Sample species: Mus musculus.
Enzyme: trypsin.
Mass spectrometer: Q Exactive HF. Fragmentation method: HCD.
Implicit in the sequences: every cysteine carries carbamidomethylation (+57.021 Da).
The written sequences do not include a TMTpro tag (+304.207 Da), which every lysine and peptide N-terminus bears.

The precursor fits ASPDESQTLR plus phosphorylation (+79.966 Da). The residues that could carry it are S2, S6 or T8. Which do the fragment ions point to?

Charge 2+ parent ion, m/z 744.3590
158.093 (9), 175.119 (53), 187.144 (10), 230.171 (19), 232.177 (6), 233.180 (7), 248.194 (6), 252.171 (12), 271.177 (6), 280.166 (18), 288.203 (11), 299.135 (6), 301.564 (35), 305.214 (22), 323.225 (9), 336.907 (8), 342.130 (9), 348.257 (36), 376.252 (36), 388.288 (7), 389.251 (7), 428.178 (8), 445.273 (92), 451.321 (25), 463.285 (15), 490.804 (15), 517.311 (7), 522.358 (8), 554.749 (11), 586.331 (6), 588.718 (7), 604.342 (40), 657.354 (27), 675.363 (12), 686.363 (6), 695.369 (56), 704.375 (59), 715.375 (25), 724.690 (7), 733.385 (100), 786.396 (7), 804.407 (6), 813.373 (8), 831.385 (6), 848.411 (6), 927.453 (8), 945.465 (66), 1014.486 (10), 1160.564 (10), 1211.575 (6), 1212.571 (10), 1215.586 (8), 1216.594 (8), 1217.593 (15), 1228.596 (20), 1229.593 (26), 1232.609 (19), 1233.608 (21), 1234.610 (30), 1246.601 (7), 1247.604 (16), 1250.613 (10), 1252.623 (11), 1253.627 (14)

The location is S2: AS[+79.9663]PDESQTLR. With the modification on S2 there is a fit to y5 at 604.342, y6 at 733.385 and y8 at 945.465; with it on S6 there is not. Take y5 at 604.342, y6 at 733.385 and y8 at 945.465: this evidence fits S2 and not T8.

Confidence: 0.99
Assigned peaks:
y1-NH3: 158.093
y1: 175.119
y2-NH3: 271.177
y2: 288.203
whole tag: 305.214
internal PDE: 342.130
a1: 348.257
b1: 376.252
y3: 389.251
b2-H3PO4: 445.273
y4: 517.311
y5-H2O: 586.331
y5: 604.342
b4-H3PO4: 657.354
p-H3PO4 2+: 695.369
y6-H2O: 715.375
y6: 733.385
b5-H3PO4: 786.396
y7-NH3: 831.385
y7: 848.411
y8-H2O: 927.453
y8: 945.465
y9-H3PO4: 1014.486